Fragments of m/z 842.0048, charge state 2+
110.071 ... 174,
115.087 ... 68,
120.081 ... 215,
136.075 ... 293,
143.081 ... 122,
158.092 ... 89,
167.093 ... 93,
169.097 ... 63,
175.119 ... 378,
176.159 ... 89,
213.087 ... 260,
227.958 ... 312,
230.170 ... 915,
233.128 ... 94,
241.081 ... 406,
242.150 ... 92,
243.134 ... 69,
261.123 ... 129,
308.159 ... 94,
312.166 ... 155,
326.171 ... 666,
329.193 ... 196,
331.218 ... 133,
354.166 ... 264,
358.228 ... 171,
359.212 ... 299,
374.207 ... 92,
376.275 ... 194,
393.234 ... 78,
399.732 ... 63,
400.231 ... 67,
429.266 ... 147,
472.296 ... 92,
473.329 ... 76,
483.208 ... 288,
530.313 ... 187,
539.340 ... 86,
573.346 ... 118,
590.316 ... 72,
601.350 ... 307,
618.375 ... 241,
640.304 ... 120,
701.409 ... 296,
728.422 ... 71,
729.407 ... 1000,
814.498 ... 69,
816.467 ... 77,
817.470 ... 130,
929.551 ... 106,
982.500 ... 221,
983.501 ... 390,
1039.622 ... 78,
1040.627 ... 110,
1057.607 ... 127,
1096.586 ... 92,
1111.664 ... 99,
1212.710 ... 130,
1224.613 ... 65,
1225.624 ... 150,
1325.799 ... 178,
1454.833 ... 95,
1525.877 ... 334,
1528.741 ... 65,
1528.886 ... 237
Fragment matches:
* 158.092 = y_1-NH3
* 175.119 = y_1
* 230.170 = intact tag
* 312.166 = y_3-NH3
* 329.193 = y_3
* 331.218 = a_1
* 359.212 = b_1
* 472.296 = b_2
* 573.346 = b_3
* 816.467 = b_6
* 929.551 = b_7
* 1039.622 = y_10
* 1057.607 = b_8
Peptide call: [TMT6plex]-ELTATALQIALPGR
Estimated confidence: 0.99
Mods: a TMT 6/10/11-plex tag on the N-terminus; Calculated mass: 1681.9930 Da; Bond coverage: 9 of 13; From protein: rRNA biogenesis protein RRP5 (Rrp5, Q9VC94); Measured neutral mass: 1681.995 Da

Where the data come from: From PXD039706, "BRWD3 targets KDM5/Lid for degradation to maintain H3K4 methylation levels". Source species: Drosophila melanogaster. Sample conditions: material: embryos; time: 18-24 h after egg laying; extract: anti-HA immunoprecipitation; mixed conditions: BRWD3-HA IP and Oregon-R control IP, 3 replicates each. Proteolysis was carried out with trypsin. Measured on Orbitrap Fusion (HCD).